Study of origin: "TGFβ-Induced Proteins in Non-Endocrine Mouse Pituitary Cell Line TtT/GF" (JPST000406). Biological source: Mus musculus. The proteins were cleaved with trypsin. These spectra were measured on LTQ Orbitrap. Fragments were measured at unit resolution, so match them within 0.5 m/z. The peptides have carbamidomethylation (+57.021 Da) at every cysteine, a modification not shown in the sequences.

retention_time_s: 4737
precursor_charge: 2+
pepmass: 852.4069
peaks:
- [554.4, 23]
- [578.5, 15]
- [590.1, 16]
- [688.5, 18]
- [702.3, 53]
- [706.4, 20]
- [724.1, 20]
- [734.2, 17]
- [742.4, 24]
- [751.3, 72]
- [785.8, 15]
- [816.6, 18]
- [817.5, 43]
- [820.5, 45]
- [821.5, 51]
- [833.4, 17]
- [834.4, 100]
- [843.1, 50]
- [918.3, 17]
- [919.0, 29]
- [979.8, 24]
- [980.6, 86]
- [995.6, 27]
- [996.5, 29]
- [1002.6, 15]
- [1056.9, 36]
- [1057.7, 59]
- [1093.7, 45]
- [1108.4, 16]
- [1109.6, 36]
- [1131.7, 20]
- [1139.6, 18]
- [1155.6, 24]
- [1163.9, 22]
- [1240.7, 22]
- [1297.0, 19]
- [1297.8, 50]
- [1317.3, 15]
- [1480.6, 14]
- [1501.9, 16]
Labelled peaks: 702.3 y6, 706.4 b7-H2O, 742.4 y13-H2O++, 751.3 y13++, 817.5 y7, 843.1 prec-H2O++, 980.6 y8, 1002.6 b9, 1093.7 y9, 1240.7 y10, 1297.8 y11, 1480.6 b13, 1501.9 y13
Peptide: TTGFGM[+15.9949]IYDSLDYAK[+6.0201]
Estimated confidence: 90%
PTMs: oxidation on M6 and a heavy SILAC label on K15; Monoisotopic mass: 1702.7856 Da; Backbone bonds with an ion: 8 of 14; Observed mass: 1702.799 Da